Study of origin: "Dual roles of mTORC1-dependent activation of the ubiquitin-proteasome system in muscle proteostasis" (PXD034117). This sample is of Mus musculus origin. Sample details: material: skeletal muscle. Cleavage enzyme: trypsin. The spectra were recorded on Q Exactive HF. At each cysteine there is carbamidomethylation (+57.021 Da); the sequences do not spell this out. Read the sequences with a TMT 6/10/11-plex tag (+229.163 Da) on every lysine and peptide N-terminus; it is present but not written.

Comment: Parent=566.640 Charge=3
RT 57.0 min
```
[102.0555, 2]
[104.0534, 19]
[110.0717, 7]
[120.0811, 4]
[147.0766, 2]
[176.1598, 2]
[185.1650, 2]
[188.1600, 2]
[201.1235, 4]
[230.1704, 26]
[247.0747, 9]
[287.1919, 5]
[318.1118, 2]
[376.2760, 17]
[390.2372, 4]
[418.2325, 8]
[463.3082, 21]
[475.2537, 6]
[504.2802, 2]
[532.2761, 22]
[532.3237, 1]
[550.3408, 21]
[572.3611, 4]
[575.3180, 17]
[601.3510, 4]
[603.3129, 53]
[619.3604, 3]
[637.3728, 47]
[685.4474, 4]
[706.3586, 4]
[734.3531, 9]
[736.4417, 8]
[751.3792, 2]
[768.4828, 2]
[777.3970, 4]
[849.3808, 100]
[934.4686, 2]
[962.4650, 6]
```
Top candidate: GMGGAMDLVSSSK 99%
Mods: only the fixed ones | Matched intensity: 90%
Explained peaks: 376.2760 [y1 +K] | 463.3082 [y2 +S] | 550.3408 [y3 +S] | 637.3728 [y4 +S] | 736.4417 [y5 +V] | 706.3586 [y12^2] | 287.1919 [b1 +G] | 418.2325 [b2 +M] | 475.2537 [b3 +G] | 532.2761 [b4 +G] | 603.3129 [b5 +A] | 734.3531 [b6 +M] | 849.3808 [b7 +D] | 962.4650 [b8 +L] | 619.3604 [y4-H2O] | 390.2372 [a2] | 504.2802 [a4] | 575.3180 [a5] | 934.4686 [a8] | 247.0747 [int MD] | 318.1118 [int AMD] | 104.0534 [M immonium] | 230.1704 [intact tag]